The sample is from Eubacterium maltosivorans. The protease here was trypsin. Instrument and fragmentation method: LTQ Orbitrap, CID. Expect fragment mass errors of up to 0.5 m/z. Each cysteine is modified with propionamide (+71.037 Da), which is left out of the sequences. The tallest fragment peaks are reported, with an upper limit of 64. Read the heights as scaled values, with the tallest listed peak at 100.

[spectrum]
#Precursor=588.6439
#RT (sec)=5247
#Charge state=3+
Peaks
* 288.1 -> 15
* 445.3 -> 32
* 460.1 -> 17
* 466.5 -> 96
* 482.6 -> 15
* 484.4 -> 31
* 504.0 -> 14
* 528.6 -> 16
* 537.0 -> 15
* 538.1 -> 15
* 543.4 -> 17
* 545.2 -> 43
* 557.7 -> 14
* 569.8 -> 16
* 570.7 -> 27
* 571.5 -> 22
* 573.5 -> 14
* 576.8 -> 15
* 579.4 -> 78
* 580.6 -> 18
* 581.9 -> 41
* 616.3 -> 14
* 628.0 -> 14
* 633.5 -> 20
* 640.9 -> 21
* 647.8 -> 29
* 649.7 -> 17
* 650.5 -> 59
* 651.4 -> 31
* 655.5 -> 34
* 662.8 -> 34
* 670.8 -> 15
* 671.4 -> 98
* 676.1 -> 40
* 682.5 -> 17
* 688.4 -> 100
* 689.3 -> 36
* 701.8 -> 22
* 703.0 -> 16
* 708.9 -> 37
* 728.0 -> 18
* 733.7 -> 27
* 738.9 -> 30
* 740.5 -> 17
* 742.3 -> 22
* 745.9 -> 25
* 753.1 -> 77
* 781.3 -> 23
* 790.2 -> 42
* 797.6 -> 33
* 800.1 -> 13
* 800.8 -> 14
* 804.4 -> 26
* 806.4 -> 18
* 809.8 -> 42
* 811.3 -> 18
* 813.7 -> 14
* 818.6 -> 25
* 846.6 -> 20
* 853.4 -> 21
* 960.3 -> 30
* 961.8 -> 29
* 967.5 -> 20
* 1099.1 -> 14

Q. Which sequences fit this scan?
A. RPPDLPQYMKDYIK (prob. 99%)

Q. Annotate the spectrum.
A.
| m/z | ion |
|---|---|
| 466.5 | b(4) |
| 484.4 | b(8)++ |
| 545.2 | y(8)++ |
| 579.4 | b(5) |
| 671.4 | b(11)++ |
| 753.1 | b(12)++ |
| 797.6 | y(6) |
| 804.4 | b(7) or y(13)++ |
| 809.8 | b(13)++ |
| 967.5 | b(8) |

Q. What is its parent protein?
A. Type 1 glutamine amidotransferase (CPZ25_011030, A0A4P9C8I1), residues 154 to 167.

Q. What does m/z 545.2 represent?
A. mz=545.2; ion=y(8)++; description=the last 8 residues (QYMKDYIK), charge 2+

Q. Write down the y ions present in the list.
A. y6 and y8.

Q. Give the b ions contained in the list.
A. b4, b5, b8, b11, b12 and b13.